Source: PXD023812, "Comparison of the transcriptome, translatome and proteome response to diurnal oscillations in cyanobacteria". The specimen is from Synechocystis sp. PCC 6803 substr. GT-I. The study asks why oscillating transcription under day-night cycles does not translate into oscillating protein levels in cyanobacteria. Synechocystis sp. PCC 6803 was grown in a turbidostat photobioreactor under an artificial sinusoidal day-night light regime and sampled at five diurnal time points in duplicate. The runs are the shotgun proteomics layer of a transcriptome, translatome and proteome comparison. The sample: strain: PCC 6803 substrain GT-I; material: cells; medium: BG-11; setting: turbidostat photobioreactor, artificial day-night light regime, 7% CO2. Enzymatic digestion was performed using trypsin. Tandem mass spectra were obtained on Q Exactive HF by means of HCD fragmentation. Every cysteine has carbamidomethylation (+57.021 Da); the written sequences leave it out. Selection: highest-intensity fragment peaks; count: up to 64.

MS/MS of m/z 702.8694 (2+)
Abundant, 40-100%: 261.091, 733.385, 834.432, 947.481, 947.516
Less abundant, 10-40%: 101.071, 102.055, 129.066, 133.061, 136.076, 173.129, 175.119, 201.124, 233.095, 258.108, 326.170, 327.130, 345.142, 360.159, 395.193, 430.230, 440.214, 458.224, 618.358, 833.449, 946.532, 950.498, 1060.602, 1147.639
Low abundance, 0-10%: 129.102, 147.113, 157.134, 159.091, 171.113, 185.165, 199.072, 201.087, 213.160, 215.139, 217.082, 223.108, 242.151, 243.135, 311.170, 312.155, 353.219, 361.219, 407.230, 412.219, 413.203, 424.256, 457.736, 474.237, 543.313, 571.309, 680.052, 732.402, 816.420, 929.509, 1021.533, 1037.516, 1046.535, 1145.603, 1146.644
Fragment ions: a2 101.071; imm. E 102.055; b2 129.066; int SL-CO 173.129; y1 175.119; int ES-H2O 199.072; int AE 201.087; int SL 201.124; int LT 215.139; int ES 217.082; b3 258.108; b4-H2O 327.130; b4 345.142; y3 361.219; a5 430.230; b5-H2O 440.214; b5 458.224; a6 543.313; b6 571.309; y6 618.358; y7 733.385; y8-H2O 816.420; y8 834.432; y9-H2O 929.509; y9 947.516; y10 1060.602; y11 1147.639
Sequences that fit:
1. GAESLLTN(+0.98)GSISVR (confidence 99%)
Protein: Phycobilisome 32.1 kDa linker polypeptide, phycocyanin-associated, rod 1 (cpcC1, P73203); Precursor neutral mass: 1403.724 Da; Residues whose order the peaks leave open: G1-A2, G9-I11, S12-V13